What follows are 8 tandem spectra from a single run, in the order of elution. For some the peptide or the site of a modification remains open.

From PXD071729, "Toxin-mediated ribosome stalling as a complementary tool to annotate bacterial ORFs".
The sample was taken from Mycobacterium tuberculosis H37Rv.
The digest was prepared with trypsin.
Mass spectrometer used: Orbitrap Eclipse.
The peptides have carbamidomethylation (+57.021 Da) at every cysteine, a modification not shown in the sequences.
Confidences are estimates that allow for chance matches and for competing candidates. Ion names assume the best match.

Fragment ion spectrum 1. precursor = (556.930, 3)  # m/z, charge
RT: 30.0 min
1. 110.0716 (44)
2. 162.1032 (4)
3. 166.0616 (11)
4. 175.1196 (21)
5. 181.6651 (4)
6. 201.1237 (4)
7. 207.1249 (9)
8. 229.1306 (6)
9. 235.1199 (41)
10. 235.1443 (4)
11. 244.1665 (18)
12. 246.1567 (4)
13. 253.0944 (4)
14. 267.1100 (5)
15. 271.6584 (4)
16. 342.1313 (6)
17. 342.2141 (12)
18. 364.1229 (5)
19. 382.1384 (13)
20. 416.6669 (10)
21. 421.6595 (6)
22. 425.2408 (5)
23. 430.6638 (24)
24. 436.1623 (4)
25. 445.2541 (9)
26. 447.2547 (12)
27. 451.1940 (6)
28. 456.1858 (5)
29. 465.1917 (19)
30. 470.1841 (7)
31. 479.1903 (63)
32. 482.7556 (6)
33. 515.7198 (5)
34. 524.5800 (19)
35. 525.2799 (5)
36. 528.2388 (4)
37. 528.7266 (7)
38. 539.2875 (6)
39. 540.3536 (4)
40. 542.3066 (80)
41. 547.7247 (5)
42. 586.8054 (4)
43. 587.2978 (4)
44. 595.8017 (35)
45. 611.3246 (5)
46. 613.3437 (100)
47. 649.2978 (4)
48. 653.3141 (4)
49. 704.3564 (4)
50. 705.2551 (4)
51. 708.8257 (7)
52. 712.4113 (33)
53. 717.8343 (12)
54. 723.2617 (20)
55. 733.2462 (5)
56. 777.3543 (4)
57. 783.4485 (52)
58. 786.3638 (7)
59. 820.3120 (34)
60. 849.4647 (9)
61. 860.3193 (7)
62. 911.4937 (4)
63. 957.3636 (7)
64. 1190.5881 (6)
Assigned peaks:
175.12 y1 +R
445.25 y4 +AAQ
542.31 y5 +P
271.66 y5++
613.34 y6 +A
712.41 y7 +V
849.46 y8 +H
425.24 y8++
482.76 y9++ +D
1190.59 y11 +PE
595.80 y11++
653.31 y12++ +D
717.83 y13++ +E
786.36 y14++ +H
524.58 y14+++
235.12 b2 +PH
479.19 b4 +ED
820.31 b7 +PED
957.36 b8 +H
528.73 b9++ +V
525.28 y5-NH3
708.83 y13-H2O++
777.35 y14-H2O++
470.18 b8-H2O++
207.12 a2
451.19 a4
253.09 int DH
267.11 int HE
342.13 int EDP
382.14 int HED
649.30 int PEDHVA
110.07 imm(H)
Best match: PHEDPEDHVAPAAQR
Confidence: very strong
Intensity explained: 69%; Protein match: UPF0301 protein Rv0038 (Rv0038, P9WFK5); Species: Mycobacterium tuberculosis; Termini: one end was not made by the enzyme

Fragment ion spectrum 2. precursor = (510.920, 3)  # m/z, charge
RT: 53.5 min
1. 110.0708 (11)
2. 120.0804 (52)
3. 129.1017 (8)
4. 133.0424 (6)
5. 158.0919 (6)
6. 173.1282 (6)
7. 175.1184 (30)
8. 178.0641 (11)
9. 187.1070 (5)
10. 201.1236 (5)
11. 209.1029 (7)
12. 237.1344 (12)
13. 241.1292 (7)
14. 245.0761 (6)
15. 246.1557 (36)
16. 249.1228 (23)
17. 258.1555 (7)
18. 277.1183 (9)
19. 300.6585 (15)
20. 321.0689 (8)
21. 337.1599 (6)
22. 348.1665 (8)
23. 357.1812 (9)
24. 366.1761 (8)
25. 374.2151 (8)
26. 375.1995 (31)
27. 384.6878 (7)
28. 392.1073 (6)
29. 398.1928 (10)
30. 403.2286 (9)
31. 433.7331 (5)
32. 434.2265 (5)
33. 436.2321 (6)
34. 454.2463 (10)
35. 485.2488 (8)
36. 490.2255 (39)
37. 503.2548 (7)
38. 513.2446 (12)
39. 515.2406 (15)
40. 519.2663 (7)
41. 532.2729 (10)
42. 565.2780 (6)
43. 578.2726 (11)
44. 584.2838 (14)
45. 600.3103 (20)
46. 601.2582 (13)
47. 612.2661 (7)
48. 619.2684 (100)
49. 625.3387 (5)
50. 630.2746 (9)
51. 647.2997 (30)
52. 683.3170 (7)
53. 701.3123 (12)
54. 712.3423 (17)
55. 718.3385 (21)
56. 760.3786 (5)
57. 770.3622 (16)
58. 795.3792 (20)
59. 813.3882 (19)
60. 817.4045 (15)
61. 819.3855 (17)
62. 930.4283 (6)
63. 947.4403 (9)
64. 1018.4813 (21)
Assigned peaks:
175.12 y1 +R
403.23 y3 +LD
532.27 y4 +E
647.30 y5 +D
760.38 y6 +I
817.40 y7 +G
258.16 b2 +TR
515.24 b4 +PC
770.36 b7 +PTG
158.09 y1-NH3
630.27 y5-NH3
241.13 b2-NH3
348.17 b6-H2O++
133.04 imm(C(cam))
Best match: TRPCPTGIDELDR picked at isotope +1
Confidence: very strong
Intensity explained: 19%; Protein match: DNA repair protein RadA (radA, P9WHJ9); Species: Mycobacterium tuberculosis

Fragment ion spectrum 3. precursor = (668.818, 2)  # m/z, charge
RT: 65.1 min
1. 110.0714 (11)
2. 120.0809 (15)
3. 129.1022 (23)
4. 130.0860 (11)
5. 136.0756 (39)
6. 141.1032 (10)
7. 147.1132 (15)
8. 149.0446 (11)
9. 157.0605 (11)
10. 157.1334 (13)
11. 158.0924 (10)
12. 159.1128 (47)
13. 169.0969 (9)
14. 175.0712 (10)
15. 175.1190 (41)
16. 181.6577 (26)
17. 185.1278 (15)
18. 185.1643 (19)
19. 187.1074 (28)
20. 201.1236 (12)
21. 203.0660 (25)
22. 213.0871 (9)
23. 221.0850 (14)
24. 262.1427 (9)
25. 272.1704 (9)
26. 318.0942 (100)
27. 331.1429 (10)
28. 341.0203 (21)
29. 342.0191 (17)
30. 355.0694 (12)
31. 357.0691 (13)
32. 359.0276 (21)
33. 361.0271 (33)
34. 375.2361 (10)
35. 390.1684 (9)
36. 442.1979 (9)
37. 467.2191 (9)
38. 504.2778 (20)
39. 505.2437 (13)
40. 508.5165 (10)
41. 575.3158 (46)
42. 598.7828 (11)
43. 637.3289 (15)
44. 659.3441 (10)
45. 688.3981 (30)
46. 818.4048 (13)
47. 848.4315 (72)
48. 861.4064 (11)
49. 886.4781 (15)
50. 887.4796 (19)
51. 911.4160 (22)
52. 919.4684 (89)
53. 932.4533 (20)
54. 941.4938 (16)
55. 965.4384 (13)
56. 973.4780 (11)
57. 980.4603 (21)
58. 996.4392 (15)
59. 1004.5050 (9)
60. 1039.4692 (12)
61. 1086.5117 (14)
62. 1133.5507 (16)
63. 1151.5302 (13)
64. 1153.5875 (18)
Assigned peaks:
175.12 y1 +R
375.24 y3 +VT
504.28 y4 +E
575.32 y5 +A
688.40 y6 +I
848.43 y7 +C
919.47 y8 +A
203.07 b2 +SD
318.09 b3 +D
158.09 y1-NH3
175.07 a2
331.14 int VAC
Best match: SDDVACIAEVTR picked at isotope +1
Confidence: very strong
Intensity explained: 36%; Protein match: UvrABC system protein C (uvrC, P9WFC5); Species: Mycobacterium tuberculosis

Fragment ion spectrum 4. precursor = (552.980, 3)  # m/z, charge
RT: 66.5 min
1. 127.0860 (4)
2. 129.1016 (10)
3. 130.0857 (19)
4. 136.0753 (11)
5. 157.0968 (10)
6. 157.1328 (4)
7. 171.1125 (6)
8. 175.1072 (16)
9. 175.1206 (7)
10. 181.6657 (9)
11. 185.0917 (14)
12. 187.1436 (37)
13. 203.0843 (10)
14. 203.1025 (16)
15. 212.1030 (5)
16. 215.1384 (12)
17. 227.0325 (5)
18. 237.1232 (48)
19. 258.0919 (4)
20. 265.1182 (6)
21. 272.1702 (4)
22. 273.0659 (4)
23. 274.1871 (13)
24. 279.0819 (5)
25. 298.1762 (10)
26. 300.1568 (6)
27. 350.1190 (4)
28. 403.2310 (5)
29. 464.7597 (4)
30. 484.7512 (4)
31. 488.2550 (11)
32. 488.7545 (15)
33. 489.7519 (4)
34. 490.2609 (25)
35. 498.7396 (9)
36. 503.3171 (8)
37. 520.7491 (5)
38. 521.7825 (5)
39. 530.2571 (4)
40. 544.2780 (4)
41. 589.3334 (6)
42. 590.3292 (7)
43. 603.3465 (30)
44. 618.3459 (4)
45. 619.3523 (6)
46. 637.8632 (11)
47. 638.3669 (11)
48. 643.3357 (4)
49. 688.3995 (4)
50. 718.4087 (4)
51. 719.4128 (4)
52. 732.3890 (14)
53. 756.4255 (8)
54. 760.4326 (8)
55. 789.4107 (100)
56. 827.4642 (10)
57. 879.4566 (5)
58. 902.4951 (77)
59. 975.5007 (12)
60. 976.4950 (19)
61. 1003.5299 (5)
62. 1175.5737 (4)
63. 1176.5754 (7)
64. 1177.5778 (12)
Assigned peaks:
175.12 y1 +R
272.17 y2 +P
589.33 y10++
637.86 y11++ +P
171.11 b2 +VA
760.43 b8
879.46 y7-NH3
619.35 b12-H2O++
638.37 y11++ isotope
Best match: VAPNPPIALPEREPR picked at isotope +1
Confidence: moderate

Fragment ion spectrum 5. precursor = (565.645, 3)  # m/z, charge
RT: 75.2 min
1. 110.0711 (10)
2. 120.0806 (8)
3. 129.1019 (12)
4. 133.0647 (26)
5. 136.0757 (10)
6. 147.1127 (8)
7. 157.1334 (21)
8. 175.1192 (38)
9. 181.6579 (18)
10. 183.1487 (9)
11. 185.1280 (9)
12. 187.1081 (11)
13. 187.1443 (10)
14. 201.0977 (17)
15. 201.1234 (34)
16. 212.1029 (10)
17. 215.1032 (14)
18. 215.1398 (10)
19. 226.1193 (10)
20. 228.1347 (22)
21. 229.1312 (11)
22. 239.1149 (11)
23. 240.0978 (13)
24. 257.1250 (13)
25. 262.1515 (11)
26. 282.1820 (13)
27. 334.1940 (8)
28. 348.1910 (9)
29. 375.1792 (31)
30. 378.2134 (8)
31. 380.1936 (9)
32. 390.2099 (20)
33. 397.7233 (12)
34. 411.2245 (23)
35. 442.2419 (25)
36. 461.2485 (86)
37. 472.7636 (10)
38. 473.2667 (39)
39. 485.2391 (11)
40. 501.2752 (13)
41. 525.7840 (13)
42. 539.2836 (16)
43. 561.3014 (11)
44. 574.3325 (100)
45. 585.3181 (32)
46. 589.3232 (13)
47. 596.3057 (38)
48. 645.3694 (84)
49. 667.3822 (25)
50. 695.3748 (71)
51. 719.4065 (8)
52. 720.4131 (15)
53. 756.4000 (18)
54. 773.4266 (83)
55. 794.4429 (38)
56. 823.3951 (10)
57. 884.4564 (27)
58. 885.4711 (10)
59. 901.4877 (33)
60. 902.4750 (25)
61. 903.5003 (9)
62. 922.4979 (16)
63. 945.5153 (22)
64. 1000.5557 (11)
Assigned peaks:
175.12 y1 +R
262.15 y2 +S
390.21 y3 +Q
461.25 y4 +A
574.33 y5 +I
645.37 y6 +A
773.43 y7 +Q
901.49 y8 +Q
1000.56 y9 +V
282.18 b3 +PLA
411.22 b4 +E
539.28 b5 +Q
596.31 b6 +G
695.37 b7 +V
794.44 b8 +V
922.50 b9 +Q
756.40 y7-NH3
378.21 y7-H2O++
884.46 y8-NH3
442.24 y8-H2O++
183.15 a2
667.38 a7
157.13 int LA-CO
185.13 int LA
228.13 int VQ
229.13 int QQ-CO
257.13 int QQ
Best match: PLAEQGVVQQAIAQSR
Confidence: very strong
Intensity explained: 62%; Protein match: Probable acyl-CoA dehydrogenase FadE2 (fadE2, P96831); Species: Mycobacterium tuberculosis

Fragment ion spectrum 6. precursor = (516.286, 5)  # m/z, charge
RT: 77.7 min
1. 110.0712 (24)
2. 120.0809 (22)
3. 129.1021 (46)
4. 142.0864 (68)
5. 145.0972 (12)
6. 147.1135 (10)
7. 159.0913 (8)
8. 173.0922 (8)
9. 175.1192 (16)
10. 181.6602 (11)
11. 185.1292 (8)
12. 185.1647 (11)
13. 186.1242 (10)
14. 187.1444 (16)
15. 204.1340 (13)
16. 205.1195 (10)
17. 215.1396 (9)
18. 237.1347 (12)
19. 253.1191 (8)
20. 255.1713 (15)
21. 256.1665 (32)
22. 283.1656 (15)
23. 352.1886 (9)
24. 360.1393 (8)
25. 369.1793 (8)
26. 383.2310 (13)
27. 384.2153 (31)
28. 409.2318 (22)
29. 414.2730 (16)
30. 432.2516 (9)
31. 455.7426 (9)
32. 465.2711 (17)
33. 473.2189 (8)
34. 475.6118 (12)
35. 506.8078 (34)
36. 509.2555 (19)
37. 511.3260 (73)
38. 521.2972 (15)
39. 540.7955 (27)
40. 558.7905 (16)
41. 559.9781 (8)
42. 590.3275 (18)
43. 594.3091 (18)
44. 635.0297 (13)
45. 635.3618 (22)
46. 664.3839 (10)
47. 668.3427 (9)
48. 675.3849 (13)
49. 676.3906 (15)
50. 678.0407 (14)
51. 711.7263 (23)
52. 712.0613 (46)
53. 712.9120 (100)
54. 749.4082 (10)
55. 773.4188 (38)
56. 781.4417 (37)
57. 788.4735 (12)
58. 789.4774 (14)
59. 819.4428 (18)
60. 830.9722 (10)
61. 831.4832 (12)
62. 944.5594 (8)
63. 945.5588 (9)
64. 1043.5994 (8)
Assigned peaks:
175.12 y1 +R
409.23 y3 +PH
205.12 y3++
1043.60 y9
664.38 y12++ +AGR
712.91 y13++ +P
475.61 y13+++
781.44 y14++ +H
521.30 y14+++
830.97 y15++ +V
635.03 y17+++ +EL
678.04 y18+++ +E
711.73 y19+++ +T
173.09 b2 +AT
831.48 y7-H2O
145.10 a2
360.14 int TEE
110.07 imm(H)
635.36 y17+++ isotope
712.06 y19+++ isotope
Best match: ATGTITEELVHPAGRPPVIVEPHR picked at isotope +1
Confidence: very strong
Intensity explained: 35%; Protein match: Nicotinate phosphoribosyltransferase pncB1 (pncB1, P9WJI9); Species: Mycobacterium tuberculosis

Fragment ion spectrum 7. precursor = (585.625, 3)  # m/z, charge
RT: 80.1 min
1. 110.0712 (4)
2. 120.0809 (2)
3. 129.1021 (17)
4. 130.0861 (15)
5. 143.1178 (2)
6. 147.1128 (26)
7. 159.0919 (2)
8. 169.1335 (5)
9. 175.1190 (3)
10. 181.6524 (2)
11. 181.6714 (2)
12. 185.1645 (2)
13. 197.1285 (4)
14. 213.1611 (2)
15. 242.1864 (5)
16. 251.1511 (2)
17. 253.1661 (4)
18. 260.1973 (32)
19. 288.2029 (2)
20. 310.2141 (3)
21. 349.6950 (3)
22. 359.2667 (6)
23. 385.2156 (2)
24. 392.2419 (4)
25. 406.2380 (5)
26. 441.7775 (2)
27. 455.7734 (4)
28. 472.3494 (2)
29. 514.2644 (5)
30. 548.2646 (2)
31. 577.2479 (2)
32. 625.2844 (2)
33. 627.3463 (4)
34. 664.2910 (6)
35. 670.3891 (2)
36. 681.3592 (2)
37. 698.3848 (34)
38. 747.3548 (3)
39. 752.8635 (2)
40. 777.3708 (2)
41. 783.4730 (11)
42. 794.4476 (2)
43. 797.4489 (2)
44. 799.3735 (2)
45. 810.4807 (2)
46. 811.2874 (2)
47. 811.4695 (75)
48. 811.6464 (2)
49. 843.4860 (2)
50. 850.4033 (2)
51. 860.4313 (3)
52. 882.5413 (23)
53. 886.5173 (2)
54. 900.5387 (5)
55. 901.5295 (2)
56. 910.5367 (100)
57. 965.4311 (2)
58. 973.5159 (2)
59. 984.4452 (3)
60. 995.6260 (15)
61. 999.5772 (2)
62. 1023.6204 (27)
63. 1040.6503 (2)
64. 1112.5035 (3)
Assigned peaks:
175.12 y1 +R
850.40 y6
965.43 y7 +D
1112.50 y8 +F
625.28 y9++ +H
752.86 y12++ +AAI
251.15 b2 +IH
110.07 imm(H)
120.08 imm(F)
159.09 imm(W)
Best match: IHAAIHFDDLQW(+3.99)ER
Confidence: very weak

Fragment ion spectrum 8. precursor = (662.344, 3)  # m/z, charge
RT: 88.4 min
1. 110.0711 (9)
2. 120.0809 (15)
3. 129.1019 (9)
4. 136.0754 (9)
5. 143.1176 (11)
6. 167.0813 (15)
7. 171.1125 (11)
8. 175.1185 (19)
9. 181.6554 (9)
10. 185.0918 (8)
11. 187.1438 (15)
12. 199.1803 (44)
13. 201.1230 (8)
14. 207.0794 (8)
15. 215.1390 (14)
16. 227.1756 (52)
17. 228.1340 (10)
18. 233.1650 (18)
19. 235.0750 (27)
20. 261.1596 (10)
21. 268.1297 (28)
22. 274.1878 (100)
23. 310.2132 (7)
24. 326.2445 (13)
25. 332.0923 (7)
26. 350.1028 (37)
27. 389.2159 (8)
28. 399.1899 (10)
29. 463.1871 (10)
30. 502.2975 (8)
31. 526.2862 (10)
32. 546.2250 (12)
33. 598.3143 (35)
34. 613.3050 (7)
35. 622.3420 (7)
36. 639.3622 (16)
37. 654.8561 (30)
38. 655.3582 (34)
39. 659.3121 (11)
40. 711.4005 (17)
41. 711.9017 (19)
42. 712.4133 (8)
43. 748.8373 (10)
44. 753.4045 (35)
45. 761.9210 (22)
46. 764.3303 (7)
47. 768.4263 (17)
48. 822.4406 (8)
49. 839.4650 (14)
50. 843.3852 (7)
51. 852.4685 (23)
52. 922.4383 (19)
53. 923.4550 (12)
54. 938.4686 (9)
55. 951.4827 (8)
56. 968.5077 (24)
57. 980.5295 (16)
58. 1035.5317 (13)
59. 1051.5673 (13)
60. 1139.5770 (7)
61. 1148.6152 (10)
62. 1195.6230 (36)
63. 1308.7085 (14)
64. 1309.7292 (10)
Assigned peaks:
175.12 y1 +R
274.19 y2 +V
389.22 y3 +D
502.30 y4 +L
639.36 y5 +H
753.40 y6 +N
852.47 y7 +V
980.53 y8 +Q
1051.57 y9 +A
526.29 y9++
1195.62 y11 +GS
598.31 y11++
1308.71 y12 +L
654.86 y12++
711.40 y13++ +L
761.92 y14++ +T
235.08 b2 +M(+15.99)S
350.10 b3 +D
463.19 b4 +L
332.09 b3-H2O
399.19 b4-CH4SO
546.23 b5-H2O
659.31 b6-H2O
207.08 a2
143.12 int LG-CO
171.11 int LG
187.14 int LT-CO
199.18 int LL-CO
215.14 int LT
227.18 int LL
228.13 int QV
110.07 imm(H)
655.36 y12++ isotope
711.90 y13++ isotope
Best match: M(+15.99)SDLTLLGSAQVNHLDVR
Confidence: very strong
Intensity explained: 68%; Protein match: Probable acyl-CoA thioesterase II TesB2 (TEII) (tesB2, I6X4S7); Species: Mycobacterium tuberculosis; Termini: one end was not made by the enzyme